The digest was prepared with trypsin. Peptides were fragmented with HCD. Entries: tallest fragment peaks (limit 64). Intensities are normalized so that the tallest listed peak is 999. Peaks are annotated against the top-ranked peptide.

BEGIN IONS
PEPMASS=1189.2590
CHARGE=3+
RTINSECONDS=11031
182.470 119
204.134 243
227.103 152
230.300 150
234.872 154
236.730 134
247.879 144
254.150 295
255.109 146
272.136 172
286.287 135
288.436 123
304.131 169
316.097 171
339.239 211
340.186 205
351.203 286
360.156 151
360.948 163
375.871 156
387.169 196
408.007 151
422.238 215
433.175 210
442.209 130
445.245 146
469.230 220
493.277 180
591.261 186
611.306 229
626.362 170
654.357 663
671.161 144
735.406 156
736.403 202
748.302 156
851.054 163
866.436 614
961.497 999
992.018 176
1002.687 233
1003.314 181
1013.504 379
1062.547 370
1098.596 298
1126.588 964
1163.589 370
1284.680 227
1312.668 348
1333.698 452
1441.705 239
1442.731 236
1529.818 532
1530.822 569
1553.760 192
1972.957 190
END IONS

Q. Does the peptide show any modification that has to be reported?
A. Yes, the peptide carries oxidation on M13.

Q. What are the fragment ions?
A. y2 (204.134), internal PE (227.103), internal PVG (254.150), b2-NH3 (255.109), b2 (272.136), internal M(ox)GV (304.131), internal PEL (340.186), y3 (351.203), internal PDF (360.156), y4 (422.238), internal EM(ox)GV (433.175), internal PELE (469.230), y5 (493.277), internal PELEAA (611.306), a6 (626.362), b6 (654.357), y7 (735.406), b8 (866.436), y9 (961.497), b9 (1013.504), y10 (1062.547), a10 (1098.596), b10 (1126.588), y11 (1163.589), a11 (1284.680), b11 (1312.668), y13 (1333.698), b12 (1441.705), y15 (1529.818), y15 13C (1530.822)

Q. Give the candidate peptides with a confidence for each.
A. {"DRPATLPDFLWEM(ox)GVEYPVGLTTPELEAAFGK": 0.99}

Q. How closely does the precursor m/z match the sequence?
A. Calc. m/z 1189.2568, error +1.8 ppm.

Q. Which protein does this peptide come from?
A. Thiol:disulfide interchange protein, thioredoxin family (CT1023, Q8KDM3), residues 105 to 136.

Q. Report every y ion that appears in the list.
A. y2, y3, y4, y5, y7, y9, y10, y11, y13 and y15.

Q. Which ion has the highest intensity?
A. The ion observed at m/z 961.497 is y9. It represents the last 9 residues (PELEAAFGK), charge 1+.